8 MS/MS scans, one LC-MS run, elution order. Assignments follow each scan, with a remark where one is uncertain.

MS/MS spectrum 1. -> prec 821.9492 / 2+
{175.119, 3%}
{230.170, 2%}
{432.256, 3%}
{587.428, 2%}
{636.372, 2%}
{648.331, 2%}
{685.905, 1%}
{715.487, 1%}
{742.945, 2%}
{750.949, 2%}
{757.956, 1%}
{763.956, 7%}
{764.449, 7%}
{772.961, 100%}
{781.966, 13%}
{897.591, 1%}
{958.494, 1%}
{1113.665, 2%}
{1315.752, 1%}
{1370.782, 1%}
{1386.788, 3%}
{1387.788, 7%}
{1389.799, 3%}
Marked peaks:
175.119 → y1+
432.256 → y4+
648.331 → y6+
587.428 → b1+
715.487 → b2+
958.494 → y9-H3PO4+
897.591 → b4-H3PO4+
1113.665 → b6-H3PO4+
636.372 → b8-H3PO4++
685.905 → b9-H3PO4++
772.961 → p-H3PO4++
230.170 → whole tag
Proposed peptide: (tmt)-K(tmt)QLS(ph)SEGTVR (confidence 98%)

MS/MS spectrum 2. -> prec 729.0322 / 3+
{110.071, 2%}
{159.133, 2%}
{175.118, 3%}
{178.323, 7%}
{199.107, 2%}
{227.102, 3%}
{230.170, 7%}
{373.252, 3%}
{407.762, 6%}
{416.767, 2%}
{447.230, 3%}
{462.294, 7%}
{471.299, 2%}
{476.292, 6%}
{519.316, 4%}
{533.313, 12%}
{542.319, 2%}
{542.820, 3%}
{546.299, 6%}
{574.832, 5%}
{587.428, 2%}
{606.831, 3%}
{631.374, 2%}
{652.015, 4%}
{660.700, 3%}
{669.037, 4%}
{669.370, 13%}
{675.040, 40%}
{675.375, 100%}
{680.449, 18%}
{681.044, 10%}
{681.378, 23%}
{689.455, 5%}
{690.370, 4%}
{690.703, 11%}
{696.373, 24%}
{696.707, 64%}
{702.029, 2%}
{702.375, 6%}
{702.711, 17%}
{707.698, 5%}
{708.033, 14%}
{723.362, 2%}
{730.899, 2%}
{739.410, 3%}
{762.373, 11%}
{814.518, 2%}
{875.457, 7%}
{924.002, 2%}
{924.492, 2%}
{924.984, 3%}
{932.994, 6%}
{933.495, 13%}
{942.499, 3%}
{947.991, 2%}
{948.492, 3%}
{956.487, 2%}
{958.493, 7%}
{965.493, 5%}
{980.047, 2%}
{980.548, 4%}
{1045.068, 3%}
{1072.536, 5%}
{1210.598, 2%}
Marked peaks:
175.118 → y1+
447.230 → y4+
546.299 → y5+
762.373 → y7+
875.457 → y8+
587.428 → b1+
373.252 → b3++
958.493 → y9-CH4SO+
1072.536 → y10-CH4SO+
814.518 → b4-H3PO4+
407.762 → b4-H3PO4++
476.292 → b5-H3PO4++
533.313 → b6-H3PO4++
606.831 → b7-H3PO4++
696.373 → p-H3PO4+++
707.698 → p-CH4SO+++
723.362 → p-NH3+++
110.071 → H immonium
230.170 → whole tag
Proposed peptide: (tmt)-K(tmt)TGS(ph)HNM(ox)LSEVANSR (confidence 95%) / (tmt)-K(tmt)T(ph)GSHNM(ox)LSEVANSR (confidence 5%)
Same sequence; the site is what is uncertain.

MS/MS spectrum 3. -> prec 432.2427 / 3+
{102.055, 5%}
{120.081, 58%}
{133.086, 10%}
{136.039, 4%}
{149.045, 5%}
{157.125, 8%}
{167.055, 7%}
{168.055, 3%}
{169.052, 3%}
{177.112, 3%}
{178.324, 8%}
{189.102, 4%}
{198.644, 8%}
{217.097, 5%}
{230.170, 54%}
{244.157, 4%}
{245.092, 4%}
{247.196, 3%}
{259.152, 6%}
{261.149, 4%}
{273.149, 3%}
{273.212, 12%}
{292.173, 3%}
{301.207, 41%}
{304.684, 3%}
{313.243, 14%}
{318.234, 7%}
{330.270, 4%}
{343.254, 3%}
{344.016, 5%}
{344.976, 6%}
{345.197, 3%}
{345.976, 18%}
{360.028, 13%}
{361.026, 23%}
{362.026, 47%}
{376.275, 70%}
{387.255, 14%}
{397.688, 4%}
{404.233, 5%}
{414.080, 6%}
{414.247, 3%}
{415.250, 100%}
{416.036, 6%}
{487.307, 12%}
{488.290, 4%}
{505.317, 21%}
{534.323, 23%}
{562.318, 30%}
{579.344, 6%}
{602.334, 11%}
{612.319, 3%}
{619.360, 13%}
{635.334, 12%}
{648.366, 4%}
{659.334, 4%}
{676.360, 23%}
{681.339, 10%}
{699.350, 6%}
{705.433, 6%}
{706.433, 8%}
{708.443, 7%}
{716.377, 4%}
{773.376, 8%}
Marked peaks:
376.275 → y1+
505.317 → y2+
619.360 → y3+
301.207 → b1+
415.250 → b2+
562.318 → b3+
676.360 → b4+
487.307 → y2-H2O+
488.290 → y2-NH3+
244.157 → y2-H2O++
602.334 → y3-NH3+
716.377 → y4-NH3+
659.334 → b4-NH3+
773.376 → b5-NH3+
273.212 → a1+
387.255 → a2+
534.323 → a3+
648.366 → a4+
102.055 → E immonium
120.081 → F immonium
230.170 → whole tag
Proposed peptide: (tmt)-ANFNNEK(tmt) (confidence 98%)

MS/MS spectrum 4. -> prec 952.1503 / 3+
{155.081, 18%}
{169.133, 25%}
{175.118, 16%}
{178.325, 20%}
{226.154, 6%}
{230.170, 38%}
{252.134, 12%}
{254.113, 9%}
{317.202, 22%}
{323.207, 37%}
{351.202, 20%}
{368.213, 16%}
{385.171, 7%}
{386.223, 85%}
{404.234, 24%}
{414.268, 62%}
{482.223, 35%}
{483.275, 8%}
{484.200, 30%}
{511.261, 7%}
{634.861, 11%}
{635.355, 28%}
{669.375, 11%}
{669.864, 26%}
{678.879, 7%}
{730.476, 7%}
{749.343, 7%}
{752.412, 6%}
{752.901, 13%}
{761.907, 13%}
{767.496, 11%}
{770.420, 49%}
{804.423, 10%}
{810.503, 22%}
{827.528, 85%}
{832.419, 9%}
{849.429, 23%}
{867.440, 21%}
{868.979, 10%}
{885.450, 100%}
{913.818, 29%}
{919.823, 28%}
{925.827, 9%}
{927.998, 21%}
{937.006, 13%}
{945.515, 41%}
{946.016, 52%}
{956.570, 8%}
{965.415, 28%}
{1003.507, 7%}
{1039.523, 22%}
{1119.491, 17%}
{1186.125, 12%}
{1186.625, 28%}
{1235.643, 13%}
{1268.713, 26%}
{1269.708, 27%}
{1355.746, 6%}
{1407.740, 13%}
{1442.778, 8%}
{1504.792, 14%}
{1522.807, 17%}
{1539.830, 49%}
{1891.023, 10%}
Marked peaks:
175.118 → y1+
730.476 → y4+
827.528 → y5+
414.268 → y5++
956.570 → y6+
1268.713 → y9+
634.861 → y9++
1355.746 → y10+
1442.778 → y11+
1539.830 → y12+
770.420 → y12++
945.515 → y16++
1186.125 → y21++
317.202 → b1+
484.200 → b2+
749.343 → b5+
965.415 → b7+
1119.491 → b9+
810.503 → y5-NH3+
669.375 → y10-H2O++
669.864 → y10-NH3++
1522.807 → y12-NH3+
761.907 → y12-NH3++
937.006 → y16-NH3++
386.223 → b2-H3PO4+
483.275 → b3-H3PO4+
752.412 → b6-H3PO4+
867.440 → b7-H3PO4+
155.081 → int(PG)
252.134 → int(PGP)
351.202 → int(PGPV)
385.171 → int(PATD)
482.223 → int(PPATD)
230.170 → whole tag
946.016 → y16++ 13C
1186.625 → y21++ 13C
1269.708 → y9+ 13C
Proposed peptide: (tmt)-SS(ph)PPATDPGPVPSSPSQEPPTK(tmt)R (confidence 95%) / (tmt)-SSPPAT(ph)DPGPVPSSPSQEPPTK(tmt)R (confidence 5%)
Same sequence; the site is what is uncertain.

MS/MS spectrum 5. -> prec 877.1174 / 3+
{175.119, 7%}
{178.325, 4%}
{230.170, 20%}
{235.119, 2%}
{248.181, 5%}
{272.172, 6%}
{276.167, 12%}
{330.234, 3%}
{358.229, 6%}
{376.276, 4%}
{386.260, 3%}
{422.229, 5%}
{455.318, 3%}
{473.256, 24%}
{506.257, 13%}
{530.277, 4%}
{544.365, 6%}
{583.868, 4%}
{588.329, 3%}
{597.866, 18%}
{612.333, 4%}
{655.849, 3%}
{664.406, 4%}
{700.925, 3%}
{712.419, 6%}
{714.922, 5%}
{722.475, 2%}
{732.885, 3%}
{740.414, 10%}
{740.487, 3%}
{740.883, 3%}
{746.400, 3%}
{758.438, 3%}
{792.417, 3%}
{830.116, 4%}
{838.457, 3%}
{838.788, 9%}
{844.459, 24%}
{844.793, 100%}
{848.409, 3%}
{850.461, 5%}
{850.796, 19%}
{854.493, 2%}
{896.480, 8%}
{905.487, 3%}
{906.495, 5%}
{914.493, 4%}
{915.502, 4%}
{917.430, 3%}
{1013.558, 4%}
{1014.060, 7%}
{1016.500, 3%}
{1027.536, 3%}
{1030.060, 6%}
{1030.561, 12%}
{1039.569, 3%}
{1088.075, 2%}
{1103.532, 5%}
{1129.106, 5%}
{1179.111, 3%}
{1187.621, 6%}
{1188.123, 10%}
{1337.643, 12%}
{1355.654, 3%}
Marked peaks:
175.119 → y1+
276.167 → y2+
506.257 → y4+
848.409 → y7+
358.229 → b1+
473.256 → b2+
530.277 → b3+
740.414 → b5+
597.866 → b7++
714.922 → b9++
758.438 → b10++
917.430 → y8-H3PO4+
1016.500 → y9-H3PO4+
1103.532 → y10-H3PO4+
1337.643 → y12-H3PO4+
896.480 → y14-H3PO4++
1030.060 → y17-H3PO4++
1013.558 → b15-H3PO4++
330.234 → a1+
712.419 → a5+
844.459 → p-H3PO4+++
230.170 → whole tag
1014.060 → b15-H3PO4++ 13C
1030.561 → y17-H3PO4++ 13C
Proposed peptide: (tmt)-QDGPLPK(tmt)PHSVS(ph)LNDTETR (confidence 98%)

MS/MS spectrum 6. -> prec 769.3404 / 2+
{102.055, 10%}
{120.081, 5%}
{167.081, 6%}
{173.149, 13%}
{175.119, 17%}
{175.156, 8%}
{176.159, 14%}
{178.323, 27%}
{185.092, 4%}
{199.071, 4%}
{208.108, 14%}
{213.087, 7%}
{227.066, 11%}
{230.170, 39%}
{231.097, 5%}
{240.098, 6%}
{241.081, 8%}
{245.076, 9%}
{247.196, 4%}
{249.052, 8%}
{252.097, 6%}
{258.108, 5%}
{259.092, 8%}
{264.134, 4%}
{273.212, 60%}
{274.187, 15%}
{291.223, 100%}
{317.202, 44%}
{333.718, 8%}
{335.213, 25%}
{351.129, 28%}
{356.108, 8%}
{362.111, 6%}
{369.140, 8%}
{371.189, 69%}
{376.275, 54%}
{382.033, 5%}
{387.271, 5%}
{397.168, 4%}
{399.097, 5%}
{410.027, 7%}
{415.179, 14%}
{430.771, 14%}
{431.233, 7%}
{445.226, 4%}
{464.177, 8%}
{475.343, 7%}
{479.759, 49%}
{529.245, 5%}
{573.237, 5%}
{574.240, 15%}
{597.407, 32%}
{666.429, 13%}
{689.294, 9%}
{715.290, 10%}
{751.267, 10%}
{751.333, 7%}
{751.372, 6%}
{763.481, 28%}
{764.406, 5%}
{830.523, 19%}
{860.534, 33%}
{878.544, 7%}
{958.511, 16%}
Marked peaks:
175.119 → y1+
274.187 → y2+
387.271 → y3+
597.407 → y5+
764.406 → y6+
431.233 → y7++
958.511 → y8+
479.759 → y8++
666.429 → y6-H3PO4+
333.718 → y6-H3PO4++
763.481 → y7-H3PO4+
860.534 → y8-H3PO4+
430.771 → y8-H3PO4++
362.111 → int(PPS(ph))
Proposed peptide: (ac)-ASS(ph)PDPPS(ph)PLLVR (confidence 70%) / (ac)-AS(ph)SPDPPS(ph)PLLVR (confidence 30%)
Same sequence; the site is what is uncertain.

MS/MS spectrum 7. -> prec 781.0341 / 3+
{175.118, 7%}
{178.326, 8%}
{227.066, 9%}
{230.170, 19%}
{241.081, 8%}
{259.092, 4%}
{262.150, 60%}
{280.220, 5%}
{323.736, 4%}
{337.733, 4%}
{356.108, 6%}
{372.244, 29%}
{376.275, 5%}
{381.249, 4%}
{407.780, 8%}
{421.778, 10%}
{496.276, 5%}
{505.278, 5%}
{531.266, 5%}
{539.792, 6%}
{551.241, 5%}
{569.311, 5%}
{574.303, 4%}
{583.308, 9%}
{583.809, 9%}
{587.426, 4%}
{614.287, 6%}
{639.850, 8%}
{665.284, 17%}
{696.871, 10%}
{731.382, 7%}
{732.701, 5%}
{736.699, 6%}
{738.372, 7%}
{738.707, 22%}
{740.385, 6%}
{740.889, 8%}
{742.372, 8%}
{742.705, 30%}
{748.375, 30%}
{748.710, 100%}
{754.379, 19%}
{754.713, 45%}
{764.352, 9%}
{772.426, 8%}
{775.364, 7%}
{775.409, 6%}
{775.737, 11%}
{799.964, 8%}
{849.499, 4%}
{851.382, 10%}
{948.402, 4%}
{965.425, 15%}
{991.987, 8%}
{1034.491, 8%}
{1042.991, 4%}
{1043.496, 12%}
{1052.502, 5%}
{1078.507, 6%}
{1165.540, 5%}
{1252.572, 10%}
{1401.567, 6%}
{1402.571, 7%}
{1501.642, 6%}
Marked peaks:
175.118 → y1+
262.150 → y2+
551.241 → y5+
665.284 → y6+
764.352 → y7+
851.382 → y8+
965.425 → y9+
1078.507 → y10+
1165.540 → y11+
1252.572 → y12+
1401.567 → y13+
587.426 → b1+
337.733 → b2++
948.402 → y9-NH3+
372.244 → b3-H3PO4++
421.778 → b4-H3PO4++
496.276 → b5-H3PO4++
539.792 → b6-H3PO4++
583.308 → b7-H3PO4++
639.850 → b8-H3PO4++
696.871 → b9-H3PO4++
740.385 → b10-H3PO4++
748.375 → p-H3PO4+++
775.364 → p-NH3+++
230.170 → whole tag
583.809 → b7-H3PO4++ 13C
740.889 → b10-H3PO4++ 13C
1402.571 → y13+ 13C
Proposed peptide: (tmt)-K(tmt)SS(ph)VC(mmts)SSLNSVNSSDSR (confidence 90%) / (tmt)-K(tmt)S(ph)SVC(mmts)SSLNSVNSSDSR (confidence 5%)
Same sequence; the site is what is uncertain.

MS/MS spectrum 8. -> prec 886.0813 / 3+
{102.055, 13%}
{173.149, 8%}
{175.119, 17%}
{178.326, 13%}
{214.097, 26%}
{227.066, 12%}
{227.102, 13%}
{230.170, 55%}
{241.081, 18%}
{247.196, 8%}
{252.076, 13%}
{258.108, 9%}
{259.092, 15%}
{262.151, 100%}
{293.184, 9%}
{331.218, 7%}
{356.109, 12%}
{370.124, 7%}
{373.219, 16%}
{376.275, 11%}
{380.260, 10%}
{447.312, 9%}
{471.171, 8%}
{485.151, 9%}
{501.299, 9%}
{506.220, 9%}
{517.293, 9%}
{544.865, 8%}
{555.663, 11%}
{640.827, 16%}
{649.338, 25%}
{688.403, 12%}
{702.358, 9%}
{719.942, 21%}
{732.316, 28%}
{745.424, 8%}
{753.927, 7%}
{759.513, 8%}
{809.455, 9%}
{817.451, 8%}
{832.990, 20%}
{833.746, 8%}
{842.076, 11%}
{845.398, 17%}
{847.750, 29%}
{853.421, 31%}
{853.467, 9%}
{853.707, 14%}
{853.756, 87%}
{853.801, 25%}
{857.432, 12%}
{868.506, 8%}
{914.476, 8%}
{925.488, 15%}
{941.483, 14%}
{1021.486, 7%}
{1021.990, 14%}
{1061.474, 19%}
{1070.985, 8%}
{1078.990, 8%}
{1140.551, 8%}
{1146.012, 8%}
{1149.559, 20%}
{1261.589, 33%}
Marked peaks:
175.119 → y1+
262.151 → y2+
506.220 → y4+
732.316 → y6+
845.398 → y7+
1061.474 → y9+
1261.589 → y11+
640.827 → b8++
1140.551 → b17++
1021.486 → y18-H3PO4++
853.421 → p-H3PO4+++
471.171 → int(PEED)
102.055 → E immonium
230.170 → whole tag
853.756 → p-H3PO4+++ 13C
1021.990 → y18-H3PO4++ 13C
Proposed peptide: (tmt)-RMS(ph)REPTLDSISELPEEDSR (confidence 55%) / (tmt)-RMSREPT(ph)LDSISELPEEDSR (confidence 35%)
Same sequence; the site is what is uncertain.

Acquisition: Organism(s): Mus musculus. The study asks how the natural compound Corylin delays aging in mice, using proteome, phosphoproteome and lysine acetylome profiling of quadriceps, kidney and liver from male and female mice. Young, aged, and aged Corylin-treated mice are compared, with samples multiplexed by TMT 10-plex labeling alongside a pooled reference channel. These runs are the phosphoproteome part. Tissue proteins extracted, trypsin digested, TMT 10-plex labeled and pooled; acetyl-lysine immunoaffinity enrichment, then TiO2 phosphopeptide enrichment of flow-through; 2D nanoLC-MS/MS on Dionex UltiMate 3000 with Orbitrap Fusion Lumos, MS2 quantification. Conditions of this sample: strain: C57BL/6J; material: quadriceps muscle; extract: TiO2 phosphopeptide enrichment (acetyl-lysine flow-through); sex: female; mixed groups: young, aged, aged + Corylin, pooled reference. Proteolytic enzyme: trypsin. The mass spectrometer used for acquisition was Orbitrap Fusion Lumos.